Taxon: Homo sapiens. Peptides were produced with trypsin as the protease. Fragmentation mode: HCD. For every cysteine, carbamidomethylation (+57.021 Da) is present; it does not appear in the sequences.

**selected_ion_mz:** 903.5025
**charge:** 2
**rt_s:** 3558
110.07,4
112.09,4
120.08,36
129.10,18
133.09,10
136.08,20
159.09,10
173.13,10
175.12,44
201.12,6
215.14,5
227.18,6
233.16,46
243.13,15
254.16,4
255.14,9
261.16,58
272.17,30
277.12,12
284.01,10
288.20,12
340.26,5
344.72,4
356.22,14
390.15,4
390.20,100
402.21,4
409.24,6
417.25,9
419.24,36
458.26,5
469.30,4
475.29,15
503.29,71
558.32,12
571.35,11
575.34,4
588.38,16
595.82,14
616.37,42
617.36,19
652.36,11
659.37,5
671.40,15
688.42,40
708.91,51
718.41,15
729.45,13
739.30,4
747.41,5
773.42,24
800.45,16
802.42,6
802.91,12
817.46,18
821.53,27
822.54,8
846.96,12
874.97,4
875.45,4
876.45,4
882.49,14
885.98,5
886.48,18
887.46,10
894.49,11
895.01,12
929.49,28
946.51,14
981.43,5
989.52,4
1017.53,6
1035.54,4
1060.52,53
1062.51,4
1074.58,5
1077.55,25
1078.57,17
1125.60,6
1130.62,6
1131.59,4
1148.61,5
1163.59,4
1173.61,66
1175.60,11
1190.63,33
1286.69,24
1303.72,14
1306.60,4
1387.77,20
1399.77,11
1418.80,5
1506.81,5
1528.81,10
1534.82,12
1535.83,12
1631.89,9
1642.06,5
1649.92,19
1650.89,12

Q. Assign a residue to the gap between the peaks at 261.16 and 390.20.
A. Delta = 129.04; match: glutamate (E) (residue mass 129.04).

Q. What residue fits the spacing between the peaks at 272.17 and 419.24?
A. The gap comes to 147.07. The residue that fits is phenylalanine (F), residue mass 147.07.

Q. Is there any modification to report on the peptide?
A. Negative.

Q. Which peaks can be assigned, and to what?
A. 175.12 (y1 +R), 272.17 (y2 +P), 419.24 (y3 +F), 575.34 (y4 +R), 688.42 (y5 +I), 817.46 (y6 +E), 946.51 (y7 +E), 1077.55 (y8 +M), 1190.63 (y9 +L), 595.82 (y9^2), 1303.72 (y10 +I), 652.36 (y10^2), 708.91 (y11^2 +L), 773.42 (y12^2 +E), 846.96 (y13^2 +F), 261.16 (b2 +LF), 390.20 (b3 +E), 503.29 (b4 +L), 616.37 (b5 +I), 729.45 (b6 +L), 1387.77 (b11), 1534.82 (b12 +F), 1631.89 (b13 +P), 254.16 (y2-H2O), 255.14 (y2-NH3), 402.21 (y3-NH3), 558.32 (y4-NH3), 671.40 (y5-NH3), 800.45 (y6-NH3), 929.49 (y7-NH3), 1060.52 (y8-NH3), 1173.61 (y9-NH3), 1286.69 (y10-NH3), 1399.77 (y11-NH3), 1528.81 (y12-NH3), 233.16 (a2), 475.29 (a4), 588.38 (a5), 894.49 (p-H2O^2), 215.14 (EL-CO internal), 227.18 (LI internal), 243.13 (EL internal), 277.12 (FE internal), 340.26 (LIL internal), 356.22 (ELI internal), 469.30 (ELIL internal), 112.09 (Imm-R-NH3), 120.08 (Imm-F), 1535.83 (b12+i)

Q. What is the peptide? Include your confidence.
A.
#1 LFELILMEEIRFPR [very high]

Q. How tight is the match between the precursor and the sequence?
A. Error in ppm: -0.3 (calculated m/z 903.5028).

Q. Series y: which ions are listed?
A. y1, y2, y3, y4, y5, y6, y7, y8, y9, y10, y11, y12 and y13.

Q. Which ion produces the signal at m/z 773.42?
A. m/z 773.42 is labelled y12^2, which refers to the last 12 residues (ELILMEEIRFPR), charge 2+.

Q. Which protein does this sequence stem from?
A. RAC-beta serine/threonine-protein kinase (AKT2, P31751), residues 358 to 371 (other genes whose proteins hold it: 1).